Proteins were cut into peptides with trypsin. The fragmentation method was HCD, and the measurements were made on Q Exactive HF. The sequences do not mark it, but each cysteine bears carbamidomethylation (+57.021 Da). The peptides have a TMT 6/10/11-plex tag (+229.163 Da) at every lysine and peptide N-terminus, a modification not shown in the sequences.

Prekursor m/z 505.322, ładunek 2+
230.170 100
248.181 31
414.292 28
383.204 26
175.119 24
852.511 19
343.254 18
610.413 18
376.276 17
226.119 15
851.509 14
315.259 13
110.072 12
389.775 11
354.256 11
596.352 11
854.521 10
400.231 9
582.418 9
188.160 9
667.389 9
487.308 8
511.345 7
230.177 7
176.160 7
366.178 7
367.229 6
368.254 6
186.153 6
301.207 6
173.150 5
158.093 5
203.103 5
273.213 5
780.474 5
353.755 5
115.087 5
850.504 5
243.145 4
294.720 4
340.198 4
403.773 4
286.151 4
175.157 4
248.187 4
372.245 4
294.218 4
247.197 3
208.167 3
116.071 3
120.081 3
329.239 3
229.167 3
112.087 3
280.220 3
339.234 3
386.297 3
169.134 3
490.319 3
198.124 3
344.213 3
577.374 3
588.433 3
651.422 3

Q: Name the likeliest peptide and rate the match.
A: LAPVPQR
Est. probability: 90%

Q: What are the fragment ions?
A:
* 175.119 = y1
* 400.231 = y3
* 596.352 = y5
* 667.389 = y6
* 343.254 = b1
* 414.292 = b2
* 511.345 = b3
* 610.413 = b4
* 158.093 = y1-NH3
* 286.151 = y2-NH3
* 383.204 = y3-NH3
* 315.259 = a1
* 386.297 = a2
* 582.418 = a4
* 112.087 = imm(R-NH3)
* 230.170 = tag ion

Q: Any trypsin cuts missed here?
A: There are none.